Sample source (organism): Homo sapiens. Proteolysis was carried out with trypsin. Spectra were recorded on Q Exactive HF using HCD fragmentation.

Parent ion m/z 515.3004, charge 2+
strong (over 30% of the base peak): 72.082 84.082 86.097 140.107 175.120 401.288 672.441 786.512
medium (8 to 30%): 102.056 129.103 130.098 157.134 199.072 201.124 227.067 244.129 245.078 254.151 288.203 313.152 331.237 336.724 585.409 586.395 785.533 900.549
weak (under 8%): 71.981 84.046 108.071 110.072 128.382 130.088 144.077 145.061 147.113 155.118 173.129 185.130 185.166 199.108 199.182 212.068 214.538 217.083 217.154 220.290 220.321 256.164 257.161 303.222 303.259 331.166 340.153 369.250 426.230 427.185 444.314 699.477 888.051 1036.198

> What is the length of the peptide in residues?
Residue count: 8.

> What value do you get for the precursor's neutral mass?
The m/z less the proton mass (1.00728), all multiplied by 2, is 1028.586 Da.

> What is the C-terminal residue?
The residue is arginine (R).

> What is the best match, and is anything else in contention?
* EDLSK[Propionyl]IIR (prob. 0.90)

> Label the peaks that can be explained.
175.120,y1
288.203,y2
401.288,y3
585.409,y4
672.441,y5
336.724,y5²⁺
785.533,y6
900.549,y7
245.078,b2
227.067,b2-H2O
340.153,b3-H2O
427.185,b4-H2O
102.056,a1
217.083,a2
173.129,int LS-CO
201.124,int LS
84.046,imm E-H2O
86.097,imm L/I